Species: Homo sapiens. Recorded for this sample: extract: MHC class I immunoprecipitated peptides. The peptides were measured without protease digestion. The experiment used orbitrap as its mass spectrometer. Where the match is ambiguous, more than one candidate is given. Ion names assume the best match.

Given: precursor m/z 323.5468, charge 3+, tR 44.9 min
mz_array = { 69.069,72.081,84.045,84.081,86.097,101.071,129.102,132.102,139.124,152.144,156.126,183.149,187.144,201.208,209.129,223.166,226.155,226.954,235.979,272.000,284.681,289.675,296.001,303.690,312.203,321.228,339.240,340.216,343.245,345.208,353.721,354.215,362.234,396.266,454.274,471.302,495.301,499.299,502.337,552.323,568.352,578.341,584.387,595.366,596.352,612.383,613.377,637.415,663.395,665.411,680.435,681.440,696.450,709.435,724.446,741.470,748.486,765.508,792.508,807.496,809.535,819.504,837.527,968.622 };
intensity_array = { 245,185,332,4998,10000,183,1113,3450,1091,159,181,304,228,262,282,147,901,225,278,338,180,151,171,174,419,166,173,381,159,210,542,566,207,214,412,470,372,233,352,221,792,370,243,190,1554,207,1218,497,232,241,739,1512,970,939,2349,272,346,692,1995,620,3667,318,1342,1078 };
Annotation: 132.102 [y1+] | 502.337 [y4+] | 226.155 [b2+] | 339.240 [b3+] | 312.203 [b5++] | 724.446 [b6+] | 837.527 [b7+] | 612.383 [y5-H2O+] | 209.129 [b2-NH3+] | 321.228 [b3-H2O+] | 303.690 [b5-NH3++] | 353.721 [b6-H2O++] | 354.215 [b6-NH3++] | 696.450 [a6+] | 809.535 [a7+] | 968.622 [parent+] | 495.301 [int(PIQR)] | 499.299 [int(IQRT)] | 596.352 [int(PIQRT)] | 709.435 [int(PIQRTI)] | 84.045 [imm Q-NH3] | 84.081 [imm K-NH3] | 86.097 [imm L/I] | 101.071 [imm Q]
Candidate peptides:
1. KPIQRTIL: high, 99%
Calculated monoisotopic mass: 967.6179 Da
Precursor error: +0.7 ppm
From protein: Elongation factor 2 (EEF2, P13639)
Taxon: Homo sapiens